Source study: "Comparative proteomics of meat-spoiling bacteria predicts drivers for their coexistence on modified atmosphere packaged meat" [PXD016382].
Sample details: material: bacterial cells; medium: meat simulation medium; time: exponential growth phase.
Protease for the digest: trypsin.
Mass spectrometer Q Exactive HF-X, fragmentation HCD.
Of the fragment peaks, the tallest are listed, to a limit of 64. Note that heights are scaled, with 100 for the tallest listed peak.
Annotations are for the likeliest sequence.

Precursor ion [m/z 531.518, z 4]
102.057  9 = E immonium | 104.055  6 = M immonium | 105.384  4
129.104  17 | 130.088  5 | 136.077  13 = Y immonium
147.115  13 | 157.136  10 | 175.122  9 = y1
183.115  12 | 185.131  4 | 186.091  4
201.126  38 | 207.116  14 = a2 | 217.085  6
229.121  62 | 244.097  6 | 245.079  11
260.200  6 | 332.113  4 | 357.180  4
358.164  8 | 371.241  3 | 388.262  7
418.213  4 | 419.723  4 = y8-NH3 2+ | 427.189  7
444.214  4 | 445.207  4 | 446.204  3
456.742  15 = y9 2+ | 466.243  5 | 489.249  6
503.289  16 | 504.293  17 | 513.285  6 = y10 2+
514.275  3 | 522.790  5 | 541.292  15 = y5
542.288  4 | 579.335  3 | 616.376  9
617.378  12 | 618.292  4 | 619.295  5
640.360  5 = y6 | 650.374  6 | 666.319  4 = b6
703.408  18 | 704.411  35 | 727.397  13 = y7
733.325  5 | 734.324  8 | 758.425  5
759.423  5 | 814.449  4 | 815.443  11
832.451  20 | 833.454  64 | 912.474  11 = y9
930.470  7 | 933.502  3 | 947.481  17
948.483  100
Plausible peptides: {"AYSKTDMTEAIGQSVGHTAR": 0.90}
Mods: none; Theoretical neutral mass: 2122.0113 Da; Matched intensity: 16%; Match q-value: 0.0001; Measured neutral mass: 2122.043 Da; Order not shown by the fragments: A1-D6, M7-A10, G12-Q13, G16-A19
Likely interfering peptide: TKIDALDVDEAQDR [z=3] - y3 418.213, y4 489.249, y5 618.292, y6 733.325